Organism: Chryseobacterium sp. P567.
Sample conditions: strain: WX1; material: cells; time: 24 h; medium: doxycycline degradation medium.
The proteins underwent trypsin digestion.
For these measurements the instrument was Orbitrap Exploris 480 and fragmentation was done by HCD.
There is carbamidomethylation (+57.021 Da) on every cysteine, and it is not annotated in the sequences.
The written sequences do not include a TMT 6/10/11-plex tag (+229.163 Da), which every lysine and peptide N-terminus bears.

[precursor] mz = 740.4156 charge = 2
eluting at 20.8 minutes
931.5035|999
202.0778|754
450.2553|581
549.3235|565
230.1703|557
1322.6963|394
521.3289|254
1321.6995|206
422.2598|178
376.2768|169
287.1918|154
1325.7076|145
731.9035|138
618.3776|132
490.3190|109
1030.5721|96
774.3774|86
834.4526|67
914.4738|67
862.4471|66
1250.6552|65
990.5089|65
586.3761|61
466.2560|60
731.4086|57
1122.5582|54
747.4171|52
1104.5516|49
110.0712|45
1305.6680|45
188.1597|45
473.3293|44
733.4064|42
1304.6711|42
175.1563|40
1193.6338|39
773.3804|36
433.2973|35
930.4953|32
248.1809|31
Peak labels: y6 at 931.5035, b2 at 450.2553, b3 at 549.3235, intact tag at 230.1703, a3 at 521.3289, a2 at 422.2598, y1 at 376.2768, b1 at 287.1918, p-NH3²⁺ at 731.9035, y3 at 618.3776, y2 at 490.3190, y7 at 1030.5721, y5 at 834.4526, y6-NH3 at 914.4738, b6 at 862.4471, b7 at 990.5089, y6²⁺ at 466.2560, p-H2O²⁺ at 731.4086, y4 at 747.4171, b8 at 1104.5516, b5 at 733.4064, y8 at 1193.6338
Likeliest peptide: GYVPSEQNK (99%)
Modifications: only the fixed ones
Calculated monoisotopic mass: 1478.8135 Da
Error: +2.1 ppm
Cleavages seen: 8 of 8
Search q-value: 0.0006
Precursor neutral mass: 1478.817 Da
Order taken from the database: none